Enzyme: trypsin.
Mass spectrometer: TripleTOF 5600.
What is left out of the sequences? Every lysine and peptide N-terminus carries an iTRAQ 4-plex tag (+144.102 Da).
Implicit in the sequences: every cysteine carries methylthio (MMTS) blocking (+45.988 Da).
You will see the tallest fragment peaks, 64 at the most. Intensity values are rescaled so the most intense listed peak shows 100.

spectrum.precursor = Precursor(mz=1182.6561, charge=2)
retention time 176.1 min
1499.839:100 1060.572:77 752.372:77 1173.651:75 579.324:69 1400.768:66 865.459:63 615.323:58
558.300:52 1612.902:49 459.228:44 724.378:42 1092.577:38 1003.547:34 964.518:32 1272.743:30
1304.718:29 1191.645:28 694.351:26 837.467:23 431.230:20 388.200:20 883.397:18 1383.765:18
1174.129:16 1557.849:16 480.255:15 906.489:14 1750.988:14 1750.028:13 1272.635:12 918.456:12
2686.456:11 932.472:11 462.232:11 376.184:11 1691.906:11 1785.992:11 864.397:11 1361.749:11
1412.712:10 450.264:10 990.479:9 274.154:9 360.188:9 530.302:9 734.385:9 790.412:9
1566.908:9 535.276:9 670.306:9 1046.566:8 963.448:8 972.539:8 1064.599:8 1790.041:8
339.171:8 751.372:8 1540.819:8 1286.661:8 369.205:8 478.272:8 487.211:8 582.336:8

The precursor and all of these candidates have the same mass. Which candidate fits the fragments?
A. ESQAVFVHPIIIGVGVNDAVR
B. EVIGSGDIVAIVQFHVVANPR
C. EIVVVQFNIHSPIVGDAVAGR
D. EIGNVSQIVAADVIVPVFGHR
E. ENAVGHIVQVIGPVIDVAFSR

ENAVGHIVQVIGPVIDVAFSR, labeled E.

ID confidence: firm
Matched peaks:
| m/z | ion |
|---|---|
| 1499.84 | y14 |
| 1060.57 | y10 |
| 752.37 | b6 |
| 1173.65 | y11 |
| 579.32 | y5 |
| 1400.77 | y13 |
| 865.46 | b7 |
| 615.32 | b5 |
| 558.30 | b4 |
| 1612.90 | y15 |
| 459.23 | b3 |
| 724.38 | a6 |
| 1092.58 | b9 |
| 1003.55 | y9 |
| 964.52 | b8 |
| 1272.74 | y12 |
| 1304.72 | b11 |
| 1191.65 | b10 |
| 694.35 | y6 |
| 837.47 | a7 |
| 431.23 | a3 |
| 388.20 | b2 |
| 1383.77 | y13-NH3 |
| 1174.13 | parent-NH3^2+ |
| 1557.85 | b14 |
| 480.26 | y4 |
| 906.49 | y8 |
| 1750.03 | y16 |
| 1785.99 | b16 |
| 1361.75 | b12 |
| 274.15 | b1 |
| 530.30 | a4 |
| 790.41 | y7-NH3 |
| 1540.82 | b14-NH3 |
| 478.27 | int HIVQ |